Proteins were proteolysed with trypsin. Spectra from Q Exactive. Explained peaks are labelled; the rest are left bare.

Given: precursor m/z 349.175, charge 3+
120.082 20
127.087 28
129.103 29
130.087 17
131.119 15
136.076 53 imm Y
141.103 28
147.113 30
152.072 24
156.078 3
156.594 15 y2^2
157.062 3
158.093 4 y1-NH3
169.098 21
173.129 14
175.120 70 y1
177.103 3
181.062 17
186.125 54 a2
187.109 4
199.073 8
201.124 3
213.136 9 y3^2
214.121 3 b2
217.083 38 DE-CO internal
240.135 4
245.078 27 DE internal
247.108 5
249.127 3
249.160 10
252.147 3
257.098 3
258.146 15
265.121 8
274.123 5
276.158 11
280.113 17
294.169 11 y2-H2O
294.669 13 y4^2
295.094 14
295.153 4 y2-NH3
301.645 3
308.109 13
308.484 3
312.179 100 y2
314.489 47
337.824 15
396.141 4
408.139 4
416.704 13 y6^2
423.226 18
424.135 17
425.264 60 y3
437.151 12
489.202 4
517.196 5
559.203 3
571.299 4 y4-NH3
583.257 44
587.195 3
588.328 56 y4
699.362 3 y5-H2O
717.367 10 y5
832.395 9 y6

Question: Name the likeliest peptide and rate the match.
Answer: NVDEYIHR (0.99)

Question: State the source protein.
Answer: Protein IN CHLOROPLAST ATPASE BIOGENESIS, chloroplastic (PAB, Q94JY0), residues 115 to 122; the same sequence is also encoded elsewhere (other genes: 2).

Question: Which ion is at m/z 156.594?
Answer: The ion at m/z 156.594 is y2^2, corresponding to the last 2 residues (HR), charge 2+.

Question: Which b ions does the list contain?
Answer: b2.

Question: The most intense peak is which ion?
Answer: Identity of m/z 312.179: y2 - the last 2 residues (HR), charge 1+.